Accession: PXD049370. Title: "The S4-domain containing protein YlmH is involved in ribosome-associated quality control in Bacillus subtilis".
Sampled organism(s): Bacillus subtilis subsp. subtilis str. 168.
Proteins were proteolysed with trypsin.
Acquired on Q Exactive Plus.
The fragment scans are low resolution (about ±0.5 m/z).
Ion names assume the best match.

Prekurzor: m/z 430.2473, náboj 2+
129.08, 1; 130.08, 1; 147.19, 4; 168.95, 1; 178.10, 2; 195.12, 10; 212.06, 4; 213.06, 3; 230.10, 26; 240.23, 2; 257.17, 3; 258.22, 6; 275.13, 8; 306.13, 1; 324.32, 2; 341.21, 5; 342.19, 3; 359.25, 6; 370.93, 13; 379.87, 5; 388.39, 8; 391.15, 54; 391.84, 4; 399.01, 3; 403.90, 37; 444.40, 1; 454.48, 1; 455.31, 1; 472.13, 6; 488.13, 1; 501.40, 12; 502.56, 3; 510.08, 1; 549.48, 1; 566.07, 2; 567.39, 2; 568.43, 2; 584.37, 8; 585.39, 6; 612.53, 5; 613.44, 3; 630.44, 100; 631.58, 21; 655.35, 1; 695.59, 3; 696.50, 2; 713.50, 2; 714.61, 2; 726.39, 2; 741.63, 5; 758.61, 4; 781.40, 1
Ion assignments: 147.19 is y1 +K, 275.13 is y2 +Q, 388.39 is y3 +I, 501.40 is y4 +L, 630.44 is y5 +E, 758.61 is y6 +Q, 379.87 is y6^2, 230.10 is b2 +TQ, 359.25 is b3 +E, 472.13 is b4 +L, 713.50 is b6 +IQ, 257.17 is y2-18, 258.22 is y2-17, 612.53 is y5-18, 370.93 is y6-18^2, 212.06 is b2-18, 341.21 is b3-18, 567.39 is b5-18, 695.59 is b6-18, 502.56 is y4 13C, 631.58 is y5 13C
Potential peptides:
1. TQELIQK (prob. 99%)
Explained intensity: 60%
Bonds covered: 6 of 6
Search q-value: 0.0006
Taxon: Bacillus subtilis
Order not shown by the fragments: none